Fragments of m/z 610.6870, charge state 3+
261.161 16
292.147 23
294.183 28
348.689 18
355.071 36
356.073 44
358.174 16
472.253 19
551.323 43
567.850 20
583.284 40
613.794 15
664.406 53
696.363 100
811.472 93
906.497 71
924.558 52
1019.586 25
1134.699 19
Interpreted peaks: y2 = 294.18, y5 = 551.32, y6 = 664.41, y7 = 811.47, y8 = 924.56, y10 = 1134.70, y10(2+) = 567.85, b3 = 358.17, b5 = 583.28, b5(2+) = 292.15, b6 = 696.36, b6(2+) = 348.69, b8 = 906.50, b9 = 1019.59, int. LF = 261.16
Sequence: KDNPQLPLLFITGVFK
P(correct): 0.99
Formula: C88H140N20O22
Calculated monoisotopic mass: 1829.0451 Da
Precursor error: -3.2 ppm
Cleavages seen: 8 of 15
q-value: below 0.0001
Order not fixed by the main ion series: K1-N3, P4-Q5, P7-L8, T12-V14, F15-K16

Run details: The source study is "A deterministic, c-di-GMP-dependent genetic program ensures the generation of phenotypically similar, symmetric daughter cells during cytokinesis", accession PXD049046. Material from Myxococcus xanthus was analysed. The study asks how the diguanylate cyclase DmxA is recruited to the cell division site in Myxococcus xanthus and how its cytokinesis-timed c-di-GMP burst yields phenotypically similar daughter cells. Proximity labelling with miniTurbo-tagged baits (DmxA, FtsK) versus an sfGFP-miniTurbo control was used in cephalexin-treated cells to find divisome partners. Sample details: material: cells; treatment: biotin 100 µM and cephalexin 35 µg/ml; time: 4 h; medium: 1% CTT liquid medium; extract: streptavidin enrichment of biotinylated proteins, on-bead tryptic digest. Protease used: trypsin. Setup: Orbitrap Exploris 480, HCD.